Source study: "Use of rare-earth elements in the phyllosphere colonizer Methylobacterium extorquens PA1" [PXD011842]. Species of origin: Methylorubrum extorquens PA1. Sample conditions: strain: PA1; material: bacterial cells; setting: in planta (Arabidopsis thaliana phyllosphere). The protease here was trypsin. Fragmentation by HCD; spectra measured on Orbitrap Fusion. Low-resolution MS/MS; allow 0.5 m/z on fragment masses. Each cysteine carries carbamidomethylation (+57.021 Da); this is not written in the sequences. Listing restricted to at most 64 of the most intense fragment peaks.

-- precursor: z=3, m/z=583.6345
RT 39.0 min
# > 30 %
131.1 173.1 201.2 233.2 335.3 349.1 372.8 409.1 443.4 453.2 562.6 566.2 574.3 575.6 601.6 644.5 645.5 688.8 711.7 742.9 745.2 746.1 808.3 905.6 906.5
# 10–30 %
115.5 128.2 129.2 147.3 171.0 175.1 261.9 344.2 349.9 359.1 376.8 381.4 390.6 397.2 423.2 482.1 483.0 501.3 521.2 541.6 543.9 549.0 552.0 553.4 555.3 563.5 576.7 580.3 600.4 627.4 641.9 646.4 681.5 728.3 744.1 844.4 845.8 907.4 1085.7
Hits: {"VTGKDVPM[Oxidation]PYAANLEK": "99%"}
Cleavages seen: 9 of 15
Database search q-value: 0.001
Order not fixed by the main ion series: V1-T2, G3-D5, A12-E15
Labelled peaks: 905.6 y8+, 645.5 y6+, 453.2 y8++, 201.2 b2+, 575.6 y10++, 173.1 a2+, 574.3 y5+, 349.1 b7++, 808.3 y7+, 501.3 b5+, 646.4 y6+ iso1, 129.2 y1-H2O+, 627.4 y6-H2O+, 728.3 b14-H2O++, 147.3 y1+, 844.4 b8+, 600.4 b6+, 543.9 b10-H2O++